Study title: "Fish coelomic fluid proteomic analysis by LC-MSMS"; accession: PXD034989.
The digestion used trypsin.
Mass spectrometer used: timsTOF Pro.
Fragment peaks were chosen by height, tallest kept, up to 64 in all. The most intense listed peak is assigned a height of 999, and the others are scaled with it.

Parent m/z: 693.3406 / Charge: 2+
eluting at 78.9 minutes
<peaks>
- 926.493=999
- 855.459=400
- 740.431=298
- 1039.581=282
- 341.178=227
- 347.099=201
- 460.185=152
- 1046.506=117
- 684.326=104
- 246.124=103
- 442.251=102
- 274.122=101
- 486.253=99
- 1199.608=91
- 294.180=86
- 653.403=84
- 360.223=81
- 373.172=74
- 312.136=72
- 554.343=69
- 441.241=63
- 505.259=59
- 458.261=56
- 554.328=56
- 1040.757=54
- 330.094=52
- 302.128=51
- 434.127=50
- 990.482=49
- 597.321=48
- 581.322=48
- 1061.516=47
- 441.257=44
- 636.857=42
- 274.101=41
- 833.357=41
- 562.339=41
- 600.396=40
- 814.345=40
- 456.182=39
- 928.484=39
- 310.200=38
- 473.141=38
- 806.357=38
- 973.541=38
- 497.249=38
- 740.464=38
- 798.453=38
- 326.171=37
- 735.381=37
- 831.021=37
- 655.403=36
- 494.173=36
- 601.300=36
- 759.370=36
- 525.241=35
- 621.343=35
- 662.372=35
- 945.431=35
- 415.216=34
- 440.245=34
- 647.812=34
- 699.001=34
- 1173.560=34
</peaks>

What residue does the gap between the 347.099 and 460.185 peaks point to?
The spacing of 113.086 matches leucine or isoleucine (L/I), whose residue mass is 113.084.

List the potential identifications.
GEC[+57.0215]IADSVLFFK
Match confidence: 99%

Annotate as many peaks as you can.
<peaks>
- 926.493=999 [y8]
- 855.459=400 [y7]
- 740.431=298 [y6]
- 1039.581=282 [y9]
- 341.178=227 [?]
- 347.099=201 [b3]
- 460.185=152 [b4]
- 1046.506=117 [?]
- 684.326=104 [?]
- 246.124=103 [internal-C[+57.0215]I-CO]
- 442.251=102 [?]
- 274.122=101 [internal-C[+57.0215]I]
- 486.253=99 [?]
- 1199.608=91 [y10]
- 294.180=86 [y2]
- 653.403=84 [y5]
- 360.223=81 [?]
- 373.172=74 [internal-ADSV]
- 312.136=72 [?]
- 554.343=69 [?]
- 441.241=63 [?]
- 505.259=59 [?]
- 458.261=56 [?]
- 554.328=56 [y4]
- 1040.757=54 [?]
- 330.094=52 [?]
- 302.128=51 [?]
- 434.127=50 [?]
- 990.482=49 [?]
- 597.321=48 [?]
- 581.322=48 [?]
- 1061.516=47 [?]
- 441.257=44 [?]
- 636.857=42 [?]
- 274.101=41 [internal-ADS]
- 833.357=41 [?]
- 562.339=41 [?]
- 600.396=40 [?]
- 814.345=40 [b8-H2O]
- 456.182=39 [?]
- 928.484=39 [?]
- 310.200=38 [?]
- 473.141=38 [?]
- 806.357=38 [?]
- 973.541=38 [?]
- 497.249=38 [?]
- 740.464=38 [?]
- 798.453=38 [?]
- 326.171=37 [?]
- 735.381=37 [?]
- 831.021=37 [?]
- 655.403=36 [?]
- 494.173=36 [?]
- 601.300=36 [?]
- 759.370=36 [?]
- 525.241=35 [?]
- 621.343=35 [?]
- 662.372=35 [?]
- 945.431=35 [b9]
- 415.216=34 [internal-DSVL]
- 440.245=34 [?]
- 647.812=34 [?]
- 699.001=34 [?]
- 1173.560=34 [?]
</peaks>

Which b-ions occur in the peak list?
b3, b4 and b9.

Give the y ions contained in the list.
y2, y4, y5, y6, y7, y8, y9 and y10.

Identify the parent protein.
Hemopexin (hpxb, A0A8D0ARE1, Sander lucioperca), residues 166 to 177.